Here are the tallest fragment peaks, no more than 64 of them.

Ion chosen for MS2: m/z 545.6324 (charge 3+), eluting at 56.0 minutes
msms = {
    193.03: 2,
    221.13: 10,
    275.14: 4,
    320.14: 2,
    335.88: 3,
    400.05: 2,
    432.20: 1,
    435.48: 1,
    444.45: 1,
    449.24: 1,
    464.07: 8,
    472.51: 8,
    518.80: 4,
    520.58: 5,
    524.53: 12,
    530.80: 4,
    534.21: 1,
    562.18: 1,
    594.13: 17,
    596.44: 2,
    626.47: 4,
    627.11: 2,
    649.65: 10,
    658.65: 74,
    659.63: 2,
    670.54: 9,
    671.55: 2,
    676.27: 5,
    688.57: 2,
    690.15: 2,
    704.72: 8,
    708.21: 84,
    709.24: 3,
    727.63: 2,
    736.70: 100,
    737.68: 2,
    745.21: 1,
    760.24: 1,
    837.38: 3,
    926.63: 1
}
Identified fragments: y6+ 670.54, y6++ 335.88, y9++ +GAK 464.07, y10++ +I 520.58, y11++ +M(ox) 594.13, y12++ +Q(deam) 658.65, y13++ +V 708.21, y13+++ 472.51, y14++ +G 736.70, b2+ +YG 221.13, b3+ +V 320.14, b4+ +Q(deam) 449.24, b8+ 837.38, y12-H2O++ 649.65, y14-H2O++ 727.63, a2+ 193.03, y6+ 13C 671.55
First choice: YGVQ(deam)M(ox)IGAKPEAIIK
Estimated probability: 99%
Molecular formula: C74H123N17O22S
Precursor mass error: +0.3 ppm
Matched intensity: 84%
Cleavages seen: 8 of 14

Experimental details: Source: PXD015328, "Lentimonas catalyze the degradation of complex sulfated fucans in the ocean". Conditions of this sample: organism: Lentimonas sp; material: cells; extract: soluble proteins, in-gel tryptic digest. Digestion: trypsin. Acquired on LTQ Orbitrap with CID. Fragments were measured at unit resolution, so match them within 0.5 m/z.